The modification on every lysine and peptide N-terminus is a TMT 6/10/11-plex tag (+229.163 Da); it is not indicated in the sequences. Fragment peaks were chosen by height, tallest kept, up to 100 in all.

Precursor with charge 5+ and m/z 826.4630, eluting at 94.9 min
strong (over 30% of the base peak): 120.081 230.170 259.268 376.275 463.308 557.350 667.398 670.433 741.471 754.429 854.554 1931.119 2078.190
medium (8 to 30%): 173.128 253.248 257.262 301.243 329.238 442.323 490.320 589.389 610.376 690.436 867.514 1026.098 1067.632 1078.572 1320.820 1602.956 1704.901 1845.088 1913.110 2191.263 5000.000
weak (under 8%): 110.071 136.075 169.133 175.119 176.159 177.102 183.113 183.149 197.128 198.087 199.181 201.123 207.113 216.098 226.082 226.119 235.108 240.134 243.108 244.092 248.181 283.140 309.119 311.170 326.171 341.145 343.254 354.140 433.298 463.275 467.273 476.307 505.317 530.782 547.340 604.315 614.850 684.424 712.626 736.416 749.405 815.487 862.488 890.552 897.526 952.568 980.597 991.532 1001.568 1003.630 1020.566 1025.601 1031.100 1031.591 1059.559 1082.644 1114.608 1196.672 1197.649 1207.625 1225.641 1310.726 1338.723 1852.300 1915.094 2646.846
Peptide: VLDLAIPVNRPGQIQSFLLSGNQNQQ(deam)SILSGFSK 25%
Ions assigned:
376.28 y1
463.31 y2
610.38 y3
667.40 y4
754.43 y5
867.51 y6
980.60 y7
1067.63 y8
1196.67 y9
329.24 b1
442.32 b2
557.35 b3
670.43 b4
741.47 b5
854.55 b6
1320.82 b10
1602.96 b13
1931.12 b16
2078.19 b17
2191.26 b18
736.42 y5-H2O
1913.11 b16-H2O
301.24 a1
169.13 internal-PV-CO
173.13 internal-LS-CO
183.11 internal-LS-H2O
197.13 internal-PV
198.09 internal-QS-H2O
201.12 internal-LS
207.11 internal-SF-CO
216.10 internal-QS
235.11 internal-SF
243.11 internal-NQ
283.14 internal-PGQ
311.17 internal-PVN
467.27 internal-PVNR
120.08 immonium F
230.17 intact tag

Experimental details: The sample analysed here came from Lathyrus oleraceus subsp. oleraceus. The sample: material: seed protein isolate. The digestion used trypsin. Run on Q Exactive.